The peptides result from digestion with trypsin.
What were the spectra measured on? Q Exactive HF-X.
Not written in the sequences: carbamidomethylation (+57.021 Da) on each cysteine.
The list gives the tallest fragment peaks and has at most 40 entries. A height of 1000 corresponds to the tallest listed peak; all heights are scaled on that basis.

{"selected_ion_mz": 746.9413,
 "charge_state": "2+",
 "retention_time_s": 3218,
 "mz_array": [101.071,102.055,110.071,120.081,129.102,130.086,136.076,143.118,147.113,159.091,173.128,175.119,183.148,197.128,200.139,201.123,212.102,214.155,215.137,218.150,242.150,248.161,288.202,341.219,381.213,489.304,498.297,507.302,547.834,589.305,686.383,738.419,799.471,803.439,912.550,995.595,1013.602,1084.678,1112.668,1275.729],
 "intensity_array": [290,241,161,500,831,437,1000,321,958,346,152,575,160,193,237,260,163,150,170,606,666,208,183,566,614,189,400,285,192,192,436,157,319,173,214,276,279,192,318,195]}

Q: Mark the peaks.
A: 147.113 -> y1 +K, 218.150 -> y2 +A, 381.213 -> y3 +Y, 686.383 -> b6, 799.471 -> b7 +L, 912.550 -> b8 +I, 1013.602 -> b9 +T, 507.302 -> b9(2+), 1112.668 -> b10 +V, 1275.729 -> b11 +Y, 129.102 -> y1-H2O, 130.086 -> y1-NH3, 200.139 -> y2-H2O, 201.123 -> y2-NH3, 995.595 -> b9-H2O, 498.297 -> b9-H2O(2+), 547.834 -> b10-H2O(2+), 1084.678 -> a10, 738.419 -> parent-NH3(2+), 197.128 -> int(TI-H2O), 215.137 -> int(TI), 136.076 -> imm Y

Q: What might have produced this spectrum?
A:
1. RTILSDLITVYAK (confidence 0.99)